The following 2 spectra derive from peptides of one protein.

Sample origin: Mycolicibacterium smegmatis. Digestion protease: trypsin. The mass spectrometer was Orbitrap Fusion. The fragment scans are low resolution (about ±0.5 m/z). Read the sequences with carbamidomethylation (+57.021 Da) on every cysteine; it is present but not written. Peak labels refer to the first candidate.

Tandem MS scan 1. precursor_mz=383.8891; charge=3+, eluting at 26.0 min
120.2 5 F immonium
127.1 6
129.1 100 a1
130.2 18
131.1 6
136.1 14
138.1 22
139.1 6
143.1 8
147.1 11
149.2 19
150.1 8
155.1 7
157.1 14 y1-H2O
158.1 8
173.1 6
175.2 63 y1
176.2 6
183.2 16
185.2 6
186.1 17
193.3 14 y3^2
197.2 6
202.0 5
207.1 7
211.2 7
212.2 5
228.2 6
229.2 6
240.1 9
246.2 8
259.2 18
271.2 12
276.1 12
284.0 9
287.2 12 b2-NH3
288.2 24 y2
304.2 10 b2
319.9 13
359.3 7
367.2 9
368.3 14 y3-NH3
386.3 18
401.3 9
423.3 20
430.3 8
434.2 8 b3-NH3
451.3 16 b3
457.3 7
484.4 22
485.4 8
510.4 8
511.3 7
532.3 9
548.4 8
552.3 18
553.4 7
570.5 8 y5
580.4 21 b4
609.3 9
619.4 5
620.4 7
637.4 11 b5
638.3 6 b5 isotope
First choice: RFFEGKPIR
Conf.: 99%

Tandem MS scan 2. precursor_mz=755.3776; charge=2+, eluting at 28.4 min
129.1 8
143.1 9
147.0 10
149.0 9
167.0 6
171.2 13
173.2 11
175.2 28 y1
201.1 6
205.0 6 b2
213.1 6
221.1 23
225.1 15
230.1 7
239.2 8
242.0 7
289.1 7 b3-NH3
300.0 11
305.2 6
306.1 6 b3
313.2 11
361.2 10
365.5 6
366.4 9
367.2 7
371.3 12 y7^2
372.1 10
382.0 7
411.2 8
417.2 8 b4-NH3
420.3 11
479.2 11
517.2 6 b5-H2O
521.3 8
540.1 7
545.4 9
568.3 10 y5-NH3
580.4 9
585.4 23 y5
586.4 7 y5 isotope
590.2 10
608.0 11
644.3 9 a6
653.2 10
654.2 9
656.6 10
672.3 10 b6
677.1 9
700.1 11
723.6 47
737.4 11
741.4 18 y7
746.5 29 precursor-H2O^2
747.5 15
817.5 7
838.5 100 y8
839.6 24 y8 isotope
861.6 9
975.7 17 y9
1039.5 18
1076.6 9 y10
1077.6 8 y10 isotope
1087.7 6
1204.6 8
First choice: GM[+15.9949]TQTHPGVPEALR
Conf.: 99%

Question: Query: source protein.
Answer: Glycogen debranching enzyme GlgX (glgX, A0QX62).

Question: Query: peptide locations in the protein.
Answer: GMTQTHPGVPEALR (179-192), RFFEGKPIR (594-602).

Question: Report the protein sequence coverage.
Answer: 23 of 718 amino acid residues (3%).